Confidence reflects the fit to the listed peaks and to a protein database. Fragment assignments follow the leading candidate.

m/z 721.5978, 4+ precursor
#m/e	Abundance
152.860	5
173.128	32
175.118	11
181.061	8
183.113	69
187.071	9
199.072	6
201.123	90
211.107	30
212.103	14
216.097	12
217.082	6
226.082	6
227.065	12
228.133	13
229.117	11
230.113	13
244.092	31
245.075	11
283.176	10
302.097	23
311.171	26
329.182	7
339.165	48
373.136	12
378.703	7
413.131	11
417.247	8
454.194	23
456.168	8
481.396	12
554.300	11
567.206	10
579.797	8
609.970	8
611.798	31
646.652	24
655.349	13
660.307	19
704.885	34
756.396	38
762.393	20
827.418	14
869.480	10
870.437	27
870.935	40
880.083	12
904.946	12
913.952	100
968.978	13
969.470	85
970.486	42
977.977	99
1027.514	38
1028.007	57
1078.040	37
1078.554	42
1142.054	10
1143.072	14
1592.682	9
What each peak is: 175.118 y(1), 417.247 y(3), 554.300 y(4), 655.349 y(5), 756.396 y(6), 378.703 y(6)^2, 869.480 y(7), 704.885 y(12)^2, 762.393 y(13)^2, 870.437 y(15)^2, 913.952 y(16)^2, 977.977 y(17)^2, 1027.514 y(18)^2, 1078.040 y(19)^2, 1142.054 y(21)^2, 229.117 b(2), 904.946 y(16)-18^2, 968.978 y(17)-18^2, 969.470 y(17)-17^2, 211.107 b(2)-18, 339.165 b(3)-18, 454.194 b(4)-18, 201.123 a(2), 329.182 a(3), 187.071 EG internal, 199.072 SE-18 internal, 212.103 PN internal, 216.097 QS internal, 217.082 SE internal, 227.065 DE-18 internal, 228.133 VQ internal, 230.113 GAT internal, 244.092 QD internal, 245.075 DE internal, 302.097 DEG internal, 373.136 QDE internal, 870.935 y(15)^2 isotope, 1028.007 y(18)^2 isotope
Putative IDs: {"EVQDEGATVQSSEDRAPNTLTTHLER": "99%"}
Mods: none
Precursor mass error: -0.7 ppm
Matched intensity: 71%
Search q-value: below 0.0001
From protein: PslE (pslE, Q9I1N4)
Location: 338-363
Taxon: Pseudomonas aeruginosa
Measured neutral mass: 2882.362 Da

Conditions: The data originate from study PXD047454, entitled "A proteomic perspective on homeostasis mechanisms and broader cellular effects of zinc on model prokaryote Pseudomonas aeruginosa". organism=Pseudomonas aeruginosa PAO1. Experimental condition: material: cells; medium: M9 minimal medium; time: 16 h (mid-log phase). Protease for the digest: trypsin. The mass spectrometer was Q Exactive.